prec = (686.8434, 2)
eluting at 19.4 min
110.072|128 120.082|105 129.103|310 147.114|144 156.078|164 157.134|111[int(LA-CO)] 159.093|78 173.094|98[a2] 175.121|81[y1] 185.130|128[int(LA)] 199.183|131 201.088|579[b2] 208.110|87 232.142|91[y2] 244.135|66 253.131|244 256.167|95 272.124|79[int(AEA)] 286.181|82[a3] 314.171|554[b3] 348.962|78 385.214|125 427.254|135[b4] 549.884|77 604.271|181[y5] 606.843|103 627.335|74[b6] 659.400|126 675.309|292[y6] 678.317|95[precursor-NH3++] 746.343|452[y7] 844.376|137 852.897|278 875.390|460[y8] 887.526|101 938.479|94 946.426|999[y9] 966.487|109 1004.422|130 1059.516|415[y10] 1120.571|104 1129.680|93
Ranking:
1) AEILAEAANEEGR (0.50)
2) AEIIAEAANEEGR (0.50)
These differ only by I and L, which have the same mass.
Observed mass: 1371.672 Da

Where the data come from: The biological source of the sample is Desulfofundulus sp. TPOSR. Digest: trypsin. Precursors were fragmented using HCD; instrument: Orbitrap Exploris 480.